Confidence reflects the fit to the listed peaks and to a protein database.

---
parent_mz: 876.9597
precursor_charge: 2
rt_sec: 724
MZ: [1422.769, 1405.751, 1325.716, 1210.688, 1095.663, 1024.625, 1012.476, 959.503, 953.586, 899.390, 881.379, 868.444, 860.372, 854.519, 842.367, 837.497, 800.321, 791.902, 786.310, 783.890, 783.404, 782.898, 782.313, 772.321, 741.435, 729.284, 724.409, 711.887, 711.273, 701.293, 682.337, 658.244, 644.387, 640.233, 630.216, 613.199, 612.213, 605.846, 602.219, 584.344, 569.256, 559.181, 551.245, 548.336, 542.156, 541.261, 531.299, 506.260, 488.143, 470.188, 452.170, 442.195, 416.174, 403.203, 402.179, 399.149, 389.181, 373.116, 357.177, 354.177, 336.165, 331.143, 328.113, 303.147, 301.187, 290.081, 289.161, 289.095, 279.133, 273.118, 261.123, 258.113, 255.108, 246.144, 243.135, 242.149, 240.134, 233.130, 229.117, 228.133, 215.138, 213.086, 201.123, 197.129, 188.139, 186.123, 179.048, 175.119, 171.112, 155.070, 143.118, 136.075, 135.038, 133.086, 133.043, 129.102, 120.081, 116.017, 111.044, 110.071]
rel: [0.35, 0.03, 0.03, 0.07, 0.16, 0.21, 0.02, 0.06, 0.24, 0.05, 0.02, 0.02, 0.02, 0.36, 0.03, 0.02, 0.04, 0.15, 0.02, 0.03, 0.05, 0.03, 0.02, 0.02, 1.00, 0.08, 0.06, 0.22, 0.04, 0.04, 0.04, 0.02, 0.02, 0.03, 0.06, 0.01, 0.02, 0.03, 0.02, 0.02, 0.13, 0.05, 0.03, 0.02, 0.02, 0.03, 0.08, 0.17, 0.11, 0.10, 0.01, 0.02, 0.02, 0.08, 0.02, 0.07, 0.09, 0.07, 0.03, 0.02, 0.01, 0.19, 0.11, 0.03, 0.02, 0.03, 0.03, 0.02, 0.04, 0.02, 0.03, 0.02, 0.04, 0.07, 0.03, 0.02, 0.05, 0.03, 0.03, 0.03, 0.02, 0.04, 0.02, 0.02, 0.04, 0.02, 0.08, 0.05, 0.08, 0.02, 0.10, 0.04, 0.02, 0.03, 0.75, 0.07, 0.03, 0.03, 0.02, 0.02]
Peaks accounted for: y1 +R at 175.119, y2 +N at 289.161, y3 +N at 403.203, y4 +K at 531.299, y5 +I at 644.387, y6 +P at 741.435, y7 +I at 854.519, y8 +V at 953.586, y9 +A at 1024.625, y10 +A at 1095.663, y10++ at 548.336, y11 +D at 1210.688, y11++ at 605.846, y12 +D at 1325.716, y13 +P at 1422.769, y13++ at 711.887, y14++ +C[Carbamidomethyl] at 791.902, b2 +GI at 171.112, b3 +C[Carbamidomethyl] at 331.143, b6 +PDD at 658.244, b7 +A at 729.284, b8 +A at 800.321, b9 +V at 899.390, b10 +I at 1012.476, y6-NH3 at 724.409, y7-NH3 at 837.497, y13-NH3 at 1405.751, y14-H2O++ at 782.898, b6-H2O at 640.233, b7-H2O at 711.273, b8-H2O at 782.313, b9-H2O at 881.379, a2 at 143.118, a3 at 303.147, a7 at 701.293, precursor-NH3++ at 868.444, int(PD) at 213.086, int(AAV) at 242.149, int(PDD) at 328.113, int(DAAV) at 357.177, int(C[Carbamidomethyl]PD) at 373.116, int(PDDA) at 399.149, int(PDDAA) at 470.188, int(C[Carbamidomethyl]PDD) at 488.143, int(PDDAAV) at 569.256, imm. C(cam) at 133.043, y14-H2O++ iso1 at 783.404
Interpretation: GIC[Carbamidomethyl]PDDAAVIPIKNNR
How sure: 0.99
Formula: C74H125N23O24S | Share of listed intensity explained: 76% | Cleavages seen: 14 of 15 | Protein match: Prolactin-inducible protein (PIP, P12273) | Precursor neutral mass: 1751.905 Da | Order not shown by the fragments: G1-I2

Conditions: The material is from Homo sapiens. Conditions of this sample: material: sweat. Peptides were fragmented with HCD.